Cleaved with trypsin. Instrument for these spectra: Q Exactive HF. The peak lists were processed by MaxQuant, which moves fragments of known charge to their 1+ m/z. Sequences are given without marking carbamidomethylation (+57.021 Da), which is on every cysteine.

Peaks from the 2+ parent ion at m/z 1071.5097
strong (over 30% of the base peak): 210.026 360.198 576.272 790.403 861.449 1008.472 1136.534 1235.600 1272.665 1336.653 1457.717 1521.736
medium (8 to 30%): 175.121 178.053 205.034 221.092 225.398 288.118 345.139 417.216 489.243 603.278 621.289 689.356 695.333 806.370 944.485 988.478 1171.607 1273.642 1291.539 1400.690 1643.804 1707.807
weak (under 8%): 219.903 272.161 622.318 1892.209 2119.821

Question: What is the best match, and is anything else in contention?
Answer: YGLTGEGQTVQM(+15.99)ATLSEGQR
ID confidence: 0.99

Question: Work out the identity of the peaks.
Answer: 175.121 y1, 221.092 b2, 272.161 internal GLT, 288.118 internal TGE, 345.139 internal TGEG, 360.198 y3, 417.216 b4-18, 489.243 y4, 576.272 y5, 603.278 b6-18, 621.289 b6, 689.356 y6, 790.403 y7, 806.370 b8, 861.449 y8, 944.485 y9-64, 988.478 b10-18, 1008.472 y9, 1136.534 y10, 1171.607 y11-64, 1235.600 y11, 1336.653 y12, 1521.736 y14, 1643.804 y16-64, 1707.807 y16

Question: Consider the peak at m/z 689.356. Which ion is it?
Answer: m/z 689.356 is identified as y6, representing the last 6 residues (LSEGQR), charge 1+.

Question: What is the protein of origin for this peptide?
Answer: ABC transporter ATP-binding protein ARB1 (ARB1, P40024, Saccharomyces cerevisiae), residues 502 to 521.

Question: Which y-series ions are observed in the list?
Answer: y1, y3, y4, y5, y6, y7, y8, y9, y10, y11, y12, y14 and y16.

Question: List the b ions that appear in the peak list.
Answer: b2, b6 and b8.